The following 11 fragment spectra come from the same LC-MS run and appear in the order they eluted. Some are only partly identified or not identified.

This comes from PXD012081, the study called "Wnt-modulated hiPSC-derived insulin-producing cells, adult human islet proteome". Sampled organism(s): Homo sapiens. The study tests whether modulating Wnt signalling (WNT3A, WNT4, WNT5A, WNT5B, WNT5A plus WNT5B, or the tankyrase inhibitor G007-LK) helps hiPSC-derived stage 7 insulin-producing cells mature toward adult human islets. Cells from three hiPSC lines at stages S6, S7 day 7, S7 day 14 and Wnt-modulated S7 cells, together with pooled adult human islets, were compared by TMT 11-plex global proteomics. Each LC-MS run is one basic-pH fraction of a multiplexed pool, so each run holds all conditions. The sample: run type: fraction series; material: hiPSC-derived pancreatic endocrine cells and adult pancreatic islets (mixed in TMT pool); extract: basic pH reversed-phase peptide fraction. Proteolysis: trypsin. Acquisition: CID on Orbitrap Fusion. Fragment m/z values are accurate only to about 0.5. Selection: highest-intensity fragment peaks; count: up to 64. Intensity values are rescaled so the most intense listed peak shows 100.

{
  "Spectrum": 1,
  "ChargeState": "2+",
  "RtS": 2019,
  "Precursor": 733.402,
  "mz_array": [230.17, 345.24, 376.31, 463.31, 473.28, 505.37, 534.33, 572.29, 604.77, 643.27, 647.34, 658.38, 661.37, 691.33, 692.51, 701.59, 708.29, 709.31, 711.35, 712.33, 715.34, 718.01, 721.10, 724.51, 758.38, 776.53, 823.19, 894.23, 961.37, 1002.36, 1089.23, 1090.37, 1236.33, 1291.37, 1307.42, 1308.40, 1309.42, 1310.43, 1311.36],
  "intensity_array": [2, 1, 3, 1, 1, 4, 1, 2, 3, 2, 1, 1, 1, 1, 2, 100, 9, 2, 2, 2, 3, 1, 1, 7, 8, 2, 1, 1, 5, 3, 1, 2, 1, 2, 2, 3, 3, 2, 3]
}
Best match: [TMT6plex]-M[Oxidation]SPEELASK[TMT6plex]
Conf.: 90%
Mods: a TMT 6/10/11-plex tag on the N-terminus, oxidation on M1 and a TMT 6/10/11-plex tag on K9; Source protein: PHD finger protein 3 (PHF3, Q92576); Taxon: Homo sapiens
Ion assignments: 376.31 is y1, 463.31 is y2, 534.33 is y3, 724.51 is precursor-H2O 2+, 758.38 is y5-H2O, 1002.36 is y7

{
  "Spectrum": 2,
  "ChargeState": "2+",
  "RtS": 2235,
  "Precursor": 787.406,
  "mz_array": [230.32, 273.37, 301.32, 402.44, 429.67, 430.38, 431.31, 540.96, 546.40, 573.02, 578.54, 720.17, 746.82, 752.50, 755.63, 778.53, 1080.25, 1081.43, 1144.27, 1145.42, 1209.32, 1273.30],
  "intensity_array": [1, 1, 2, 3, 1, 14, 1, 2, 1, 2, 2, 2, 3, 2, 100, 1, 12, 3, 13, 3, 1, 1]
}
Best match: [TMT6plex]-AEPPQAM[Oxidation]NALMR
Conf.: 70%
Runners-up: [TMT6plex]-AEPPQAMNALM[Oxidation]R, 20%
Same sequence; the site is what is uncertain.
Source protein: Interleukin enhancer-binding factor 3 (ILF3, Q12906); Taxon: Homo sapiens
Ion assignments, assuming the first: 273.37 is a1, 301.32 is b1, 430.38 is b2, 431.31 is b2 13C, 573.02 is y10 2+, 752.50 is b5, 1144.27 is y10, 1145.42 is y10 13C

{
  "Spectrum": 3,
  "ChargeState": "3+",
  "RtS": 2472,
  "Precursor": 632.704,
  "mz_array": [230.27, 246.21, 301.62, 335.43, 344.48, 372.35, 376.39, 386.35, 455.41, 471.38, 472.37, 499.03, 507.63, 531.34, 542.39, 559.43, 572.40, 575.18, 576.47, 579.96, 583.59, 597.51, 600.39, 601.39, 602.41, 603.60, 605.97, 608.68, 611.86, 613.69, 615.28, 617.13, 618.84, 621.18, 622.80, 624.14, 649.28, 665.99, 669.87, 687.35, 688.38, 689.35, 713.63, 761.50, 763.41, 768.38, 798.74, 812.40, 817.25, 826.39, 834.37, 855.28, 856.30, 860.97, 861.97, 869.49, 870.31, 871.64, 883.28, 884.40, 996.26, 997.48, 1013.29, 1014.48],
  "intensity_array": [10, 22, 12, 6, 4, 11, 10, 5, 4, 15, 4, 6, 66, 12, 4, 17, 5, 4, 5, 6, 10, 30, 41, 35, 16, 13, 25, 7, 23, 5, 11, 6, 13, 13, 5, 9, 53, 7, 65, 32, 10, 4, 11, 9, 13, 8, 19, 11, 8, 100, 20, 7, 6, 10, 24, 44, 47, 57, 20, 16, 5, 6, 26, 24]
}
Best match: [TMT6plex]-AAVESPVPK[TMT6plex]PSEAR
Conf.: 99%
Mods: a TMT 6/10/11-plex tag on the N-terminus and a TMT 6/10/11-plex tag on K9; Source protein: Transmembrane protein 102 (TMEM102, Q8N9M5); Taxon: Homo sapiens
Ion assignments: 246.21 is y2, 372.35 is b2, 471.38 is b3, 472.37 is b3 13C, 507.63 is y7 2+, 559.43 is y5, 572.40 is a4, 600.39 is b4, 649.28 is y10 2+, 669.87 is b9 2+, 687.35 is b5, 688.38 is b5 13C, 713.63 is y11 2+, 761.50 is b11 2+, 763.41 is y12 2+, 798.74 is y13 2+, 826.39 is b12 2+, 861.97 is b13 2+

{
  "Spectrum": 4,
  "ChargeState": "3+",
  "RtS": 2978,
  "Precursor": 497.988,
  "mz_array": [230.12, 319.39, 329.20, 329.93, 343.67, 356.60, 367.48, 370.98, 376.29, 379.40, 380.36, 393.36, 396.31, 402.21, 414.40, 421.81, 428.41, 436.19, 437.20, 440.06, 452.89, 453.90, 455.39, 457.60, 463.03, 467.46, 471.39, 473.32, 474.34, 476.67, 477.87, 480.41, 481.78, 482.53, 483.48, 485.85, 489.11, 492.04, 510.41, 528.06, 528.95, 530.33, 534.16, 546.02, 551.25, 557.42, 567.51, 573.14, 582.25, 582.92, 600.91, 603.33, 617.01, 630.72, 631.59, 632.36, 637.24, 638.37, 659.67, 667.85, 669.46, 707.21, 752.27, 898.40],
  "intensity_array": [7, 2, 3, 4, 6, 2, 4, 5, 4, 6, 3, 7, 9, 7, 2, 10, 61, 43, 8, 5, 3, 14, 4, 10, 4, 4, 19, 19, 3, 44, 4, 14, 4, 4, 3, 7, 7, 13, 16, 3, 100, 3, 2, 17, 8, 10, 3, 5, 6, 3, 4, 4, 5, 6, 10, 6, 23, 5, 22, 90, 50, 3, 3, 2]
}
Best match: [TMT6plex]-GDK[TMT6plex]FIPK[TMT6plex]
Conf.: 90%
Mods: a TMT 6/10/11-plex tag on the N-terminus, a TMT 6/10/11-plex tag on K3 and a TMT 6/10/11-plex tag on K7; Source protein: Kinesin heavy chain isoform 5C (KIF5C, O60282); Taxon: Homo sapiens
Ion assignments: 376.29 is y1, 402.21 is b2, 453.90 is b4 2+, 473.32 is y2, 474.34 is y2 13C, 492.04 is precursor-H2O 3+, 510.41 is b5 2+, 546.02 is y5 2+

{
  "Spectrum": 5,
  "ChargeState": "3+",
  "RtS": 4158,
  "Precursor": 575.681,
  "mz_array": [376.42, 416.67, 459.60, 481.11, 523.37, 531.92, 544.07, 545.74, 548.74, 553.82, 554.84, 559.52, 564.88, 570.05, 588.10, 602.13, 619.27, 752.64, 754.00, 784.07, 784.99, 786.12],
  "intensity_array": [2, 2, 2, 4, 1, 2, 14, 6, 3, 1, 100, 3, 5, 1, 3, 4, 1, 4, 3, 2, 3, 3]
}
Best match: [TMT6plex]-K[TMT6plex]MLEEIM[Oxidation]K[TMT6plex]
Conf.: 90%
Mods: a TMT 6/10/11-plex tag on the N-terminus, a TMT 6/10/11-plex tag on K1, oxidation on M7 and a TMT 6/10/11-plex tag on K8; Source protein: Fibrinogen gamma chain (FGG, P02679); Taxon: Homo sapiens
Ion assignments: 481.11 is b4 2+, 559.52 is a1, 602.13 is b6 2+

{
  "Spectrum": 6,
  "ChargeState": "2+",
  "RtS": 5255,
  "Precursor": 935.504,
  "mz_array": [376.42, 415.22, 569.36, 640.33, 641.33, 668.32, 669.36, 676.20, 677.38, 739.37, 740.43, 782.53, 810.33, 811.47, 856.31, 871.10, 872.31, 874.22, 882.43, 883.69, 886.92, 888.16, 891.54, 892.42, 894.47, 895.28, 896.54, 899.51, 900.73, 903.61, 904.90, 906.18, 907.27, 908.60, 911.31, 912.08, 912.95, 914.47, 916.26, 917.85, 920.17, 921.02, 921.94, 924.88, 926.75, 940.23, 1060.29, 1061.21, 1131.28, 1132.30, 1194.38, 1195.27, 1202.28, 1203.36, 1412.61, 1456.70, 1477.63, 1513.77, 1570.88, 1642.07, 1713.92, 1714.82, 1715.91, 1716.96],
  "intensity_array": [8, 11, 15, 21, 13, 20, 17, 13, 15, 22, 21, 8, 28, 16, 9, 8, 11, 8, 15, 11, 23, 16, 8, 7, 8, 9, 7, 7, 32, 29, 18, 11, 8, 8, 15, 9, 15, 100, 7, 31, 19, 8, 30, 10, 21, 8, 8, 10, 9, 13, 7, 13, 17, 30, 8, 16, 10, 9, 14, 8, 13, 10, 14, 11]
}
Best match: [TMT6plex]-AGGPGVAAEPGTPFSIGR
Conf.: 90%
Mods: a TMT 6/10/11-plex tag on the N-terminus; Source protein: Dystrophia myotonica WD repeat-containing protein (DMWD, Q09019); Taxon: Homo sapiens
Ion assignments: 415.22 is b3, 569.36 is b5, 640.33 is a6, 668.32 is b6, 676.20 is y6, 739.37 is b7, 782.53 is a8, 810.33 is b8, 811.47 is b8 13C, 914.47 is y9-NH3, 926.75 is precursor-H2O 2+, 1060.29 is y10, 1131.28 is y11, 1194.38 is b12

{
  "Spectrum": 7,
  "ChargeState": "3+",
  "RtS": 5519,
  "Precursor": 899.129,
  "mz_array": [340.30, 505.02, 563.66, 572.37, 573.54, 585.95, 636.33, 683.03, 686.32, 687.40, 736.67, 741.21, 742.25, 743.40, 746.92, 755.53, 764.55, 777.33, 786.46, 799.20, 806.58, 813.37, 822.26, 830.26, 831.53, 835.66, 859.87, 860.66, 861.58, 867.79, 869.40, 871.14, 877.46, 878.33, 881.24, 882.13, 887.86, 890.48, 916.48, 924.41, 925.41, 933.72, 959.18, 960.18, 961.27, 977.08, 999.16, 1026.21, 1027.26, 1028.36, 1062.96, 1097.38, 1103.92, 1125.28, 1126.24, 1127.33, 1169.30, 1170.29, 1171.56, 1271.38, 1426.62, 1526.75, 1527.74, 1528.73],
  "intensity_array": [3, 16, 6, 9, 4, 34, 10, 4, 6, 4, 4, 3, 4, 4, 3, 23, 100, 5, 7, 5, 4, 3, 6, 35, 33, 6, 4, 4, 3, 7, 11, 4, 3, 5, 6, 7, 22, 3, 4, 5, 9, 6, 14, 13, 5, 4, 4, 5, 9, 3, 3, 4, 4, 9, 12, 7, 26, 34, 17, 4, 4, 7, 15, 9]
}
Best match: [TMT6plex]-DGAVNGPSVVGDQTPIEPQTSIER
Conf.: 90%
Mods: a TMT 6/10/11-plex tag on the N-terminus; Source protein: Nuclear autoantigenic sperm protein (NASP, P49321); Taxon: Homo sapiens
Ion assignments: 572.37 is b4, 686.32 is b5, 822.26 is b7-H2O, 830.26 is y7, 859.87 is b16-H2O 2+, 869.40 is b16 2+, 924.41 is b17-H2O 2+, 959.18 is y8, 977.08 is y18 2+, 1026.21 is b9, 1125.28 is b10, 1169.30 is y10, 1526.75 is b14

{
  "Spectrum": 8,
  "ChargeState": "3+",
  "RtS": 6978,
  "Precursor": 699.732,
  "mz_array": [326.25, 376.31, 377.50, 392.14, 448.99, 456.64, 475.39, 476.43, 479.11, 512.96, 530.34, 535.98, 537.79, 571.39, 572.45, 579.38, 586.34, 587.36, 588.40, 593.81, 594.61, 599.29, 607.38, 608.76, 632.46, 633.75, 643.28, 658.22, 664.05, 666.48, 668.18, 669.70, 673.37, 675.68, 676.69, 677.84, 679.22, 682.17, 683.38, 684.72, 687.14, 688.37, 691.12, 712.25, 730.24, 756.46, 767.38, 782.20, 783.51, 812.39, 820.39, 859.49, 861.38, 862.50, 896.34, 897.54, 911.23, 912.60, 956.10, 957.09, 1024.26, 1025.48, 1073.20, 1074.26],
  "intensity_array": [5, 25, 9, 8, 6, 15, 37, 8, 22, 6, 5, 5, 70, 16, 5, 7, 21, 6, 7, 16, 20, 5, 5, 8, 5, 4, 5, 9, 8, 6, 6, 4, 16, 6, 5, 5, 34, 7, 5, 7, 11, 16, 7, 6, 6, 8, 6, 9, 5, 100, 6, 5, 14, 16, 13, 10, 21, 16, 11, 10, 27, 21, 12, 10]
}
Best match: [TMT6plex]-EVQPVELPNC[Carbamidomethyl]NLVK[TMT6plex]
Conf.: 99%
Mods: a TMT 6/10/11-plex tag on the N-terminus, carbamidomethylation on C10 and a TMT 6/10/11-plex tag on K14; Source protein: Serum paraoxonase/arylesterase 1 (PON1, P27169); Taxon: Homo sapiens
Ion assignments: 376.31 is y1, 377.50 is y1 13C, 475.39 is y2, 476.43 is y2 13C, 512.96 is b7 2+, 537.79 is y7 2+, 571.39 is y3-NH3, 572.45 is y3-NH3 13C, 586.34 is b3, 587.36 is b3 13C, 588.40 is y3, 593.81 is y8 2+, 658.22 is y9 2+, 756.46 is y11 2+, 812.39 is b12 2+, 820.39 is y12 2+, 862.50 is y5

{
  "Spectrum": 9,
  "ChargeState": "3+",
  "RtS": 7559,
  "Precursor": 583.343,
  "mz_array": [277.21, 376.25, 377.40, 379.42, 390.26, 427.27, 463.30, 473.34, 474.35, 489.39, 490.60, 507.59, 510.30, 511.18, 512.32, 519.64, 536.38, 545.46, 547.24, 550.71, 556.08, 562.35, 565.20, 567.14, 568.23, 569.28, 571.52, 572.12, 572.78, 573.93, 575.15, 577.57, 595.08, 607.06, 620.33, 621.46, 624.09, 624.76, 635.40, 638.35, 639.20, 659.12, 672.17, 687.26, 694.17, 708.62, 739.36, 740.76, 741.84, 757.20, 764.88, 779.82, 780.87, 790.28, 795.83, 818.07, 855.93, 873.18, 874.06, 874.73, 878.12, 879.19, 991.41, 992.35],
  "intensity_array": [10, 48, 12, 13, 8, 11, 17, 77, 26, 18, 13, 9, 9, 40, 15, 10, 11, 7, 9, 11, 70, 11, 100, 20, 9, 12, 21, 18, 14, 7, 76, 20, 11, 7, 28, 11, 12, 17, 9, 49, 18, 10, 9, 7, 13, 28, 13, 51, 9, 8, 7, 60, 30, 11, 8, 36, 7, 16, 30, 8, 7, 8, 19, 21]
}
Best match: [TMT6plex]-TAAYELLHFPK[TMT6plex]
Conf.: 90%
Mods: a TMT 6/10/11-plex tag on the N-terminus and a TMT 6/10/11-plex tag on K11; Source protein: Type 2 lactosamine alpha-2,3-sialyltransferase (ST3GAL6, Q9Y274); Taxon: Homo sapiens
Ion assignments: 376.25 is y1, 377.40 is y1 13C, 379.42 is y4 2+, 473.34 is y2, 474.35 is y2 13C, 565.20 is b8 2+, 577.57 is precursor-H2O 3+, 620.33 is y3, 621.46 is y3 13C, 638.35 is y8 2+ or b9 2+, 687.26 is b10 2+

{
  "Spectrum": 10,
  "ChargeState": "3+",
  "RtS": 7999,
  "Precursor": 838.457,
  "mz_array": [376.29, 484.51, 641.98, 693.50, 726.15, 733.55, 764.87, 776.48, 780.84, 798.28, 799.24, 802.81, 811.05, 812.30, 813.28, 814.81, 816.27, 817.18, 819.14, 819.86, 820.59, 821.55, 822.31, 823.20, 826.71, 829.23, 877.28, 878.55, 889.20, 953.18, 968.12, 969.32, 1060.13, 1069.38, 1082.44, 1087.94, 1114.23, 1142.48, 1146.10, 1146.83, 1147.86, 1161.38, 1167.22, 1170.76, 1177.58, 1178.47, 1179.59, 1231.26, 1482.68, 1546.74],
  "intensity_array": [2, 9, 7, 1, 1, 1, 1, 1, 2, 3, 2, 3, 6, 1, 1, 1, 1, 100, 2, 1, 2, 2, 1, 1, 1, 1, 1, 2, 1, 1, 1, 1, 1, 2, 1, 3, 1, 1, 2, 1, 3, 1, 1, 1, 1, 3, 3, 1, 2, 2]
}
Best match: [TMT6plex]-TTGFGM[Oxidation]IYDSLDYAK[TMT6plex]K[TMT6plex]
Conf.: 90%
Mods: a TMT 6/10/11-plex tag on the N-terminus, oxidation on M6, a TMT 6/10/11-plex tag on K15 and a TMT 6/10/11-plex tag on K16; Source protein: Small ribosomal subunit protein eS24 (RPS24, P62847); Taxon: Homo sapiens
Ion assignments: 484.51 is y4 2+, 641.98 is y7 2+

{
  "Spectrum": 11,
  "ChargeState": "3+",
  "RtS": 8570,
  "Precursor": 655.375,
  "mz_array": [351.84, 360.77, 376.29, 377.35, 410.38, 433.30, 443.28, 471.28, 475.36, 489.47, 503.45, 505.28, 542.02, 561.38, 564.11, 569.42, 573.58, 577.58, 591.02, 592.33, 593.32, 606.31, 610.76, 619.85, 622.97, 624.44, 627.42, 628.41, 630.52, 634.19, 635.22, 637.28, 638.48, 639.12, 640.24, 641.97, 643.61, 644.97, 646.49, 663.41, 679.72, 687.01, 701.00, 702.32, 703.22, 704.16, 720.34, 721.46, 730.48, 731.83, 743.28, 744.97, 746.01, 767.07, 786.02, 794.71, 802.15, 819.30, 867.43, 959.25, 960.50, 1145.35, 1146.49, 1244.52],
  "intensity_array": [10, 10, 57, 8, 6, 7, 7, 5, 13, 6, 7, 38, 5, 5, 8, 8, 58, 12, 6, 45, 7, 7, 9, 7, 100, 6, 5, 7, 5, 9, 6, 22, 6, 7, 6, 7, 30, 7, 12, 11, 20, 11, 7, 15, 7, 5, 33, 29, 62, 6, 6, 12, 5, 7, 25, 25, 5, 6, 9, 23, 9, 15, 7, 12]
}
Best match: [TMT6plex]-LLLSSSEWVQSEK[TMT6plex]
Conf.: 99%
Mods: a TMT 6/10/11-plex tag on the N-terminus and a TMT 6/10/11-plex tag on K13; Source protein: Malonyl-CoA decarboxylase, mitochondrial (MLYCD, O95822); Taxon: Homo sapiens
Ion assignments: 360.77 is y4 2+, 376.29 is y1, 377.35 is y1 13C, 503.45 is y6 2+, 505.28 is y2, 569.42 is b3, 573.58 is b8 2+, 592.33 is y3, 593.32 is y3 13C, 622.97 is b9 2+, 687.01 is b10 2+, 702.32 is y4-H2O, 703.22 is y4-H2O 13C, 720.34 is y4, 730.48 is b11 2+, 743.28 is b5, 786.02 is b12-H2O 2+, 794.71 is b12 2+, 819.30 is y5, 959.25 is b7, 1145.35 is b8, 1146.49 is b8 13C, 1244.52 is b9